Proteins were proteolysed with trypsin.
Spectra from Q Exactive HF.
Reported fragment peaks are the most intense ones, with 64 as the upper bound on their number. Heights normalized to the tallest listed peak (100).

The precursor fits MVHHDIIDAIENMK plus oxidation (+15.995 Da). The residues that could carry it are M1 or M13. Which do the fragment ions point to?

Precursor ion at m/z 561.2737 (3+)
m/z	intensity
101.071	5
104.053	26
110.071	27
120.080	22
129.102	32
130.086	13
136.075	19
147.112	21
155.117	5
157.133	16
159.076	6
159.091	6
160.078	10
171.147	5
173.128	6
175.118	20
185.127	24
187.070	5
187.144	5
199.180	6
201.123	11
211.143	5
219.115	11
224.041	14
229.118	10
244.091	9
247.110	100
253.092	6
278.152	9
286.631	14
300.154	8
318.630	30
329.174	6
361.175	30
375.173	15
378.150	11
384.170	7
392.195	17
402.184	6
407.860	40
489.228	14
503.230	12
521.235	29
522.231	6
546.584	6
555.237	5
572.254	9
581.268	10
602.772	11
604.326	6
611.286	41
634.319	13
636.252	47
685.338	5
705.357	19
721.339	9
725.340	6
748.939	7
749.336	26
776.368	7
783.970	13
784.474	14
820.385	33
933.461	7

The position is M1, as in M[Oxidation]VHHDIIDAIENMK. b2 at 247.110, b5 at 636.252 and y7 at 820.385 can be matched with the modification on M1, but not with it on M13.

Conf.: confident
Ion assignments: 247.11 = b2, 636.25 = b5, 820.39 = y7, 129.10 = y1-H2O, 318.63 = b5^2, 110.07 = immonium H, 749.34 = b6, 104.05 = immonium M, 185.13 = internal AI, 147.11 = y1, 705.36 = y6, 392.20 = y3, 157.13 = internal AI-CO, 375.17 = b6^2, 489.23 = b8^2, 634.32 = y5, 130.09 = y1-NH3, 503.23 = y4-H2O, 201.12 = internal DI-CO, 219.12 = a2, 229.12 = internal DI, 721.34 = a6, 278.15 = y2, 572.25 = b5-CH4SO, 244.09 = internal EN, 300.15 = internal IDA, 384.17 = b3, 933.46 = y8, 159.08 = internal DA-CO, 402.18 = y7-NH3^2, 253.09 = internal HD, 685.34 = b6-CH4SO, 187.07 = internal DA